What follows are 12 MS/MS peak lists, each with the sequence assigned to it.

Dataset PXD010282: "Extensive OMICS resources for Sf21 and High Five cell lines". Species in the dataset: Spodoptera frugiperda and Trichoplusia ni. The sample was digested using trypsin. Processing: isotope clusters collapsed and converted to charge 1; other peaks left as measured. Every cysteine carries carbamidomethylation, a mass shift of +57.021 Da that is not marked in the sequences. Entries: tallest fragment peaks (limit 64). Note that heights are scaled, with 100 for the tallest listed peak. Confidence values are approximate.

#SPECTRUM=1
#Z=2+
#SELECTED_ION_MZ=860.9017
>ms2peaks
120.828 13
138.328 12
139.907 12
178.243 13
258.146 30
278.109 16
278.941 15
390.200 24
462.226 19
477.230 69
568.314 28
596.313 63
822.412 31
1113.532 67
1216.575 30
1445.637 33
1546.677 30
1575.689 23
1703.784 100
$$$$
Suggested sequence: RPENVPEFSGMSNEK
Match probability: 0.90
Elemental formula: C72H113N21O26S
Measured neutral mass: 1719.789 Da
Matched peaks:
390.200: y3 +NEK
477.230: y4 +S
596.313: b5
822.412: b7 +PE
1113.532: b10 +FSG
1445.637: b13 +MSN
258.146: y2-H2O
1546.677: y14-H2O

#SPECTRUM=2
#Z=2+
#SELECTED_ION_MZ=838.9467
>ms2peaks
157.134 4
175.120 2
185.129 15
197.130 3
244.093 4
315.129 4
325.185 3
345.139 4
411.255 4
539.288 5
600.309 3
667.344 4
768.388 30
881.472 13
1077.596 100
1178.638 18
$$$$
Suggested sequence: LAANETPVITQYQTK
Match probability: 0.99
Elemental formula: C74H121N19O25
Measured neutral mass: 1675.879 Da
Matched peaks:
539.288: y4
667.344: y5 +Q
768.388: y6 +T
881.472: y7 +I
1077.596: y9 +PV
1178.638: y10 +T
185.129: b2 +LA
600.309: b6
157.134: a2
197.130: int PV
244.093: int NE
315.129: int ANE
345.139: int NET

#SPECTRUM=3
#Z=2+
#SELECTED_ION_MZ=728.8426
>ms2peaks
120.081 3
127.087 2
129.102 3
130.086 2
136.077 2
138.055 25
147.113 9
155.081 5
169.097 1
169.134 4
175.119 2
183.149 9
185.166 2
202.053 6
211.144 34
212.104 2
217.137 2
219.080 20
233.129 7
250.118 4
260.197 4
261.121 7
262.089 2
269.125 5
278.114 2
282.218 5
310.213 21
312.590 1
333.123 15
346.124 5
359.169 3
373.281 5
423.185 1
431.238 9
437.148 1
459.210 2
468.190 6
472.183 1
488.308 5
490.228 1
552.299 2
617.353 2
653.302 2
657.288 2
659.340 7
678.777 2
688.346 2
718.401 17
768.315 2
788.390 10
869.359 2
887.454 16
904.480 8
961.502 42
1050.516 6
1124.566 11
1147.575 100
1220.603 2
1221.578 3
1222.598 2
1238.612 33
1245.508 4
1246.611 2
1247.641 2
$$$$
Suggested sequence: AM[+15.9949]NYGWTEDLLK
Match probability: 0.99
Elemental formula: C65H97N15O21S
Measured neutral mass: 1455.671 Da
Matched peaks:
147.113: y1 +K
260.197: y2 +L
373.281: y3 +L
488.308: y4 +D
617.353: y5 +E
718.401: y6 +T
904.480: y7 +W
961.502: y8 +G
1124.566: y9 +Y
1238.612: y10 +N
219.080: b2 +AM[+15.9949]
333.123: b3 +N
129.102: y1-H2O
130.086: y1-NH3
887.454: y7-NH3
1220.603: y10-H2O
1221.578: y10-NH3
155.081: b2-CH4SO
269.125: b3-CH4SO
346.124: int TED
459.210: int TEDL
136.077: imm. Y

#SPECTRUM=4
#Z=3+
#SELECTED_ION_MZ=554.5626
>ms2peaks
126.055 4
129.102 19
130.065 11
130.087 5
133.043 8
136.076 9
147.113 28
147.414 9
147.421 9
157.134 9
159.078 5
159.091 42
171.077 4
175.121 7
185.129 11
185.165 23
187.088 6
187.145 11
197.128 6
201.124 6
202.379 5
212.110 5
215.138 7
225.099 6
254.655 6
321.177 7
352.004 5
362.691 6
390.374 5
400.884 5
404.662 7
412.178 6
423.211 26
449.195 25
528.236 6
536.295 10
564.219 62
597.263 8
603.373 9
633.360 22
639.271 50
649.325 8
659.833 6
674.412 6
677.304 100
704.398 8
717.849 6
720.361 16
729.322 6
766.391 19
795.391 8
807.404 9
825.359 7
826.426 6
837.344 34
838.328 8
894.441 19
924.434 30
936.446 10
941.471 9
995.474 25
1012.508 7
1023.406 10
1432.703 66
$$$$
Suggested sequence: AAHCAQWCLDNCR
Match probability: 0.99
Elemental formula: C66H100N24O21S3
Measured neutral mass: 1660.666 Da
Matched peaks:
175.121: y1 +R
449.195: y3 +NC
225.099: y3++
564.219: y4 +D
677.304: y5 +L
837.344: y6 +C
1023.406: y7 +W
639.271: b6
825.359: b7 +W
404.662: b7-NH3++
133.043: imm. C(cam)
159.091: imm. W

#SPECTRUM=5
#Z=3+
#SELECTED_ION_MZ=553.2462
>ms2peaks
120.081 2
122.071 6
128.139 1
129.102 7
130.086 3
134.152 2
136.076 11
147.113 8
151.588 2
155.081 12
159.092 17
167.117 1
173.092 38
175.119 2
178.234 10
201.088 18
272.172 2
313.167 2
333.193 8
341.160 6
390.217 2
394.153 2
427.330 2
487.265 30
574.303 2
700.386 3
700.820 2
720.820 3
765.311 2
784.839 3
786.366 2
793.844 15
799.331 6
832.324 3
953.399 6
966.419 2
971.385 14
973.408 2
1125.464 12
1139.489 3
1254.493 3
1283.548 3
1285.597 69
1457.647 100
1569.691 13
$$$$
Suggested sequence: AEGDYRDNYSPGWK
Match probability: 0.99
Elemental formula: C73H100N20O25
Measured neutral mass: 1656.717 Da
Matched peaks:
147.113: y1 +K
333.193: y2 +W
390.217: y3 +G
487.265: y4 +P
574.303: y5 +S
966.419: y8 +DNY
1285.597: y10 +YR
700.820: y11++ +D
1457.647: y12 +G
793.844: y13++ +E
201.088: b2 +AE
129.102: y1-H2O
130.086: y1-NH3
720.820: y12-NH3++
1569.691: y13-NH3
784.839: y13-H2O++
173.092: a2
155.081: int PG
341.160: int PGW
136.076: imm. Y
159.092: imm. W

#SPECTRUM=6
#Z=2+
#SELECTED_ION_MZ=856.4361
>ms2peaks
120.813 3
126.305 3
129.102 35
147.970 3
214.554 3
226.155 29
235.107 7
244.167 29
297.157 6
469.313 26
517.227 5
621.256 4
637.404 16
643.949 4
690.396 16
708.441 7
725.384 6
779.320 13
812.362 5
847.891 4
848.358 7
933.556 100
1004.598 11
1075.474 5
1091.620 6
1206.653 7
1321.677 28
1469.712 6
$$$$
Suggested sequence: DFKDDSAPGAAPAPKPK
Match probability: 0.99
Elemental formula: C76H118N20O25
Measured neutral mass: 1710.858 Da
Matched peaks:
244.167: y2 +PK
469.313: y4 +PK
637.404: y6 +PA
708.441: y7 +A
933.556: y10 +PGA
1004.598: y11 +A
1091.620: y12 +S
1206.653: y13 +D
1321.677: y14 +D
725.384: y15++ +K
621.256: b5
779.320: b7 +SA
1075.474: b11
129.102: y1-H2O
226.155: y2-H2O
235.107: a2
297.157: int APGA

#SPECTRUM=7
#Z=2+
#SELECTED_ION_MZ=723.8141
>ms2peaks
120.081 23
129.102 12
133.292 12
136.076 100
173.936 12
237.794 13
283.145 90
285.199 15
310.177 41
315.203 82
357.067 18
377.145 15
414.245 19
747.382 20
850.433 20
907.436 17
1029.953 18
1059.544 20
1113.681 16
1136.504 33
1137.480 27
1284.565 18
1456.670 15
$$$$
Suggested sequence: YFDNCTETTPAK
Match probability: 0.90
Elemental formula: C62H91N15O23S
Measured neutral mass: 1445.614 Da
Matched peaks:
315.203: y3 +PAK
747.382: y7
907.436: y8 +C
1136.504: y10 +DN
129.102: y1-H2O
283.145: a2
377.145: int FDN
120.081: imm. F
136.076: imm. Y

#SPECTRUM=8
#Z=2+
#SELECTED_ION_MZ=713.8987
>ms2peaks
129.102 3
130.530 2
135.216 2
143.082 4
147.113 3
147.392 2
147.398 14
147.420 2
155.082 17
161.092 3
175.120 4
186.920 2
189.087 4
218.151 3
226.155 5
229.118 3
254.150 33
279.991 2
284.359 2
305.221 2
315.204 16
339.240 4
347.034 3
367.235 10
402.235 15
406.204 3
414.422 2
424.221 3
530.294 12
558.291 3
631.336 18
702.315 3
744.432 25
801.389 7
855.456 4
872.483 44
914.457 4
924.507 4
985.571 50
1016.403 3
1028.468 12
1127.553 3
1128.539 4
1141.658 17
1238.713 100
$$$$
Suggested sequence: STPGVIQLTGASPAK
Match probability: 0.99
Elemental formula: C62H107N17O21
Measured neutral mass: 1425.783 Da
Matched peaks:
147.113: y1 +K
218.151: y2 +A
315.204: y3 +P
402.235: y4 +S
530.294: y6 +GA
631.336: y7 +T
744.432: y8 +L
872.483: y9 +Q
985.571: y10 +I
1141.658: y12 +GV
1238.713: y13 +P
189.087: b2 +ST
129.102: y1-H2O
855.456: y9-NH3
424.221: b5-H2O
161.092: a2
155.082: int PG
254.150: int PGV
367.235: int PGVI

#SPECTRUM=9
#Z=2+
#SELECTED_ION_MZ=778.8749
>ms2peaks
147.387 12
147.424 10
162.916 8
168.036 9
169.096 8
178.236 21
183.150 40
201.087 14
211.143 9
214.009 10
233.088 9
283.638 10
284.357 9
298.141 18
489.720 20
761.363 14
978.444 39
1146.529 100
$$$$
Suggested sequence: AEPIPAPNAYCPEK
Match probability: 0.90
Elemental formula: C69H105N17O22S
Measured neutral mass: 1555.735 Da
Matched peaks:
978.444: y8
489.720: y8++
1146.529: y10 +PA
201.087: b2 +AE
298.141: b3 +P
183.150: int PI-CO
211.143: int PI

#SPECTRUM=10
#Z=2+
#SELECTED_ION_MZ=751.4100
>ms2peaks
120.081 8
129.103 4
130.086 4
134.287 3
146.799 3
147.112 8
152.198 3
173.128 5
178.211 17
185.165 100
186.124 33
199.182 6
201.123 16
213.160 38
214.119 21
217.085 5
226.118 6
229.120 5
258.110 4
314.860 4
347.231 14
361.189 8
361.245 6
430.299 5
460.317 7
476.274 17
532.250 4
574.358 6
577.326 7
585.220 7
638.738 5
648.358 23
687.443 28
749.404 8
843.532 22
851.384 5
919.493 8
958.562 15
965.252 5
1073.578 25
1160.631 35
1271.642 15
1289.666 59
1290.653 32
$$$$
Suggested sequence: LVESDDGVLNLSLK
Match probability: 0.99
Elemental formula: C65H112N16O24
Measured neutral mass: 1500.805 Da
Matched peaks:
147.112: y1 +K
347.231: y3 +SL
460.317: y4 +L
574.358: y5 +N
687.443: y6 +L
843.532: y8 +GV
958.562: y9 +D
1073.578: y10 +D
1160.631: y11 +S
1289.666: y12 +E
213.160: b2 +LV
129.103: y1-H2O
130.086: y1-NH3
1271.642: y12-H2O
185.165: a2
173.128: int LS-CO
201.123: int LS
217.085: int ES
229.120: int VE

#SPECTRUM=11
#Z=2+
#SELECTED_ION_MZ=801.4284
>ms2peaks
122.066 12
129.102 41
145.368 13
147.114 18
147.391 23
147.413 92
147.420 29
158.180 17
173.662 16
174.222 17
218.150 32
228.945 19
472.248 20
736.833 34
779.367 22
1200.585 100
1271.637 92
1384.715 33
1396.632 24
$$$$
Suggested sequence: LRDTDTQLQEALAK
Match probability: 0.90
Elemental formula: C67H116N20O25
Measured neutral mass: 1600.842 Da
Matched peaks:
147.114: y1 +K
218.150: y2 +A
472.248: b8++
1200.585: b10 +QE
1271.637: b11 +A
1384.715: b12 +L
129.102: y1-H2O

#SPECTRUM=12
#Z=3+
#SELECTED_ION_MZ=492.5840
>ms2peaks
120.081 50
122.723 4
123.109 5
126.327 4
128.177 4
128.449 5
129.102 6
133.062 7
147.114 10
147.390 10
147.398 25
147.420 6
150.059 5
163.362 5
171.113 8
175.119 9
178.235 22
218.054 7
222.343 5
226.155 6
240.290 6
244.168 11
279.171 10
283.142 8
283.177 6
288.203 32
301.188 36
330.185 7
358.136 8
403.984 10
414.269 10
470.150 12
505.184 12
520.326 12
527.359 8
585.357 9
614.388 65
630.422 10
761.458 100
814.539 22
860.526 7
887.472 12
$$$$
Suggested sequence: EENDQVFSLIGPK
Match probability: 0.99
Elemental formula: C65H102N16O23
Measured neutral mass: 1474.730 Da
Matched peaks:
147.114: y1 +K
244.168: y2 +P
301.188: y3 +G
414.269: y4 +I
527.359: y5 +L
614.388: y6 +S
761.458: y7 +F
860.526: y8 +V
129.102: y1-H2O
226.155: y2-H2O
283.177: y3-H2O
470.150: b4-H2O
171.113: int IG
358.136: int NDQ
120.081: imm. F